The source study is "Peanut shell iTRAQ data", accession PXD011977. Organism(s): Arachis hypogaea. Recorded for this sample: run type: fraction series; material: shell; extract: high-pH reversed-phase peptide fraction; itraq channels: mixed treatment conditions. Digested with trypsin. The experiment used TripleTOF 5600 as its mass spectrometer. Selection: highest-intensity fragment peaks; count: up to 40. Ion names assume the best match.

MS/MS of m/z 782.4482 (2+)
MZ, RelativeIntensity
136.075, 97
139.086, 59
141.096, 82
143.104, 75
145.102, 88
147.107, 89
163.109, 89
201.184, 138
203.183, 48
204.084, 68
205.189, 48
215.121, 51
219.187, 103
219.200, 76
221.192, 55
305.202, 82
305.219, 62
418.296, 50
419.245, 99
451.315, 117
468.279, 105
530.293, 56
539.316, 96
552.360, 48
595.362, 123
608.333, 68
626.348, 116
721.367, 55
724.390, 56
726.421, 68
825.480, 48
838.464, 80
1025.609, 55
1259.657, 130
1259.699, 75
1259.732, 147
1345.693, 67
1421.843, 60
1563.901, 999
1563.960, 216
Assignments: y1 +K[iTRAQ8plex] at 451.315, y3 +SG at 595.362, y4 +M at 726.421, y5 +V at 825.480, y7 +SL at 1025.609, b1 +[iTRAQ8plex]-Y at 468.279, b2 +A at 539.316, b3 +S at 626.348, b3-18 at 608.333, precursor at 1563.901, imm. Y at 136.075
Peptide: [iTRAQ8plex]-YASLVMSGK[iTRAQ8plex]
Estimated confidence: 0.99
Other contenders: none found
Elemental formula: C56[13C]14H118N16[15N]2O19S
Mass error: -8.5 ppm
Intensity explained: 45%
Backbone bonds with an ion: 7 of 8
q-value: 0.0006
Precursor neutral mass: 1562.882 Da
Order not shown by the fragments: S7-G8